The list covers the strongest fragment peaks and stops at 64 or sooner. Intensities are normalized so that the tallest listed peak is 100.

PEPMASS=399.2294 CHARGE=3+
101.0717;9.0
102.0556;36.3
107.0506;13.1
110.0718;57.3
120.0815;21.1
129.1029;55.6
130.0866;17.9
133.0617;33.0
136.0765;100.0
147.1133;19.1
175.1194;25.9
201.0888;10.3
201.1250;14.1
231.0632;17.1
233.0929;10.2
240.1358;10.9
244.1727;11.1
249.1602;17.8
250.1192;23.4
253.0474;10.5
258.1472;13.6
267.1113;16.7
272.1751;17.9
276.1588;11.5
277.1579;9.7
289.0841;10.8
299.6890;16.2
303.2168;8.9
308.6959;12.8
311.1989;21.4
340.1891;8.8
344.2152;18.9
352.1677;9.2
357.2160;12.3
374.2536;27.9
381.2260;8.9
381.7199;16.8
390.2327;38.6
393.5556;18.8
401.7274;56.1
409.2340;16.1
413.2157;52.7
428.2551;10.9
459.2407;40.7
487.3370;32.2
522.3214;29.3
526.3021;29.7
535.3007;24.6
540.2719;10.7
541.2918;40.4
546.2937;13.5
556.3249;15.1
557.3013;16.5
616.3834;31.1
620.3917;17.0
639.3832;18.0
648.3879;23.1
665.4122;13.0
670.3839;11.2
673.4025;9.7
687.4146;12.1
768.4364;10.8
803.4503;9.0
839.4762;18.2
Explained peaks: 110.07 is Imm-H, 129.10 is y1-H2O, 413.22 is y3, 102.06 is Imm-E, 526.30 is y4, 311.20 is y5-H2O^2, 147.11 is y1, 393.56 is p-NH3^3, 839.48 is y7, 639.38 is y5, 130.09 is y1-NH3, 557.30 is b5, 258.15 is b2, 357.22 is b3, 276.16 is y2, 670.38 is b6, 428.26 is b4, 240.14 is b2-H2O, 768.44 is y6, 540.27 is b5-NH3, 340.19 is b3-NH3
Top candidate: KEVAELLHEK
Reliability: 0.99
Modified residues: none | Chemical formula: C53H90N14O17 | Theoretical neutral mass: 1194.6608 Da | Intensity explained: 34% | Protein match: Small ribosomal subunit protein uS2 (rpsB, A0A6N7IQY3) | Observed mass: 1194.666 Da | Residues whose order the peaks leave open: K1-E2

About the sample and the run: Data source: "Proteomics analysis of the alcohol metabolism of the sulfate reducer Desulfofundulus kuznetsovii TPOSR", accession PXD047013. This sample is of Desulfofundulus sp. TPOSR origin. The sample: strain: TPOSR (DSM 110707); genome: GCF_011393055.1; material: cells; treatment: methanol (20 mM) as electron donor; time: mid-exponential phase. The protease used was trypsin. Precursors were fragmented using HCD; instrument: Orbitrap Exploris 480.